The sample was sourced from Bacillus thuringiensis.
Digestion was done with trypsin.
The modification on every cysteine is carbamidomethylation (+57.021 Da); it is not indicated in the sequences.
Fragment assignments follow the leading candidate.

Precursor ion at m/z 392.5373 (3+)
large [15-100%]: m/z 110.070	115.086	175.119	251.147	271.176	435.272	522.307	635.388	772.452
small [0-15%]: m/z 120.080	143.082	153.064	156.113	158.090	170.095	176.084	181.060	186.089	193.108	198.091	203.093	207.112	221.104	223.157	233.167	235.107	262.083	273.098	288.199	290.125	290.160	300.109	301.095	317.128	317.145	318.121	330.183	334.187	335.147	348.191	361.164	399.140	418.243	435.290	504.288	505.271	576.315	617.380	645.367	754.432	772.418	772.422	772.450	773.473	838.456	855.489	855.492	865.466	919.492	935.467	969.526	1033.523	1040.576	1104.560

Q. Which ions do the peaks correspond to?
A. 175.119 -> y1; 288.199 -> y2; 435.272 -> y3; 522.307 -> y4; 635.388 -> y5; 772.450 -> y6; 919.492 -> y7; 1033.523 -> y8; 1104.560 -> y9; 143.082 -> b2; 158.090 -> y1-NH3; 271.176 -> y2-NH3; 418.243 -> y3-NH3; 504.288 -> y4-H2O; 505.271 -> y4-NH3; 617.380 -> y5-H2O; 754.432 -> y6-H2O; 855.489 -> y7-CH4SO; 969.526 -> y8-CH4SO; 115.086 -> a2; 186.089 -> internal AN; 207.112 -> internal SF-CO; 235.107 -> internal SF; 330.183 -> internal LSF-H2O; 348.191 -> internal LSF; 110.070 -> imm. H; 120.080 -> imm. F

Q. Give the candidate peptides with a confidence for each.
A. AANM(ox)HLSFIR, confident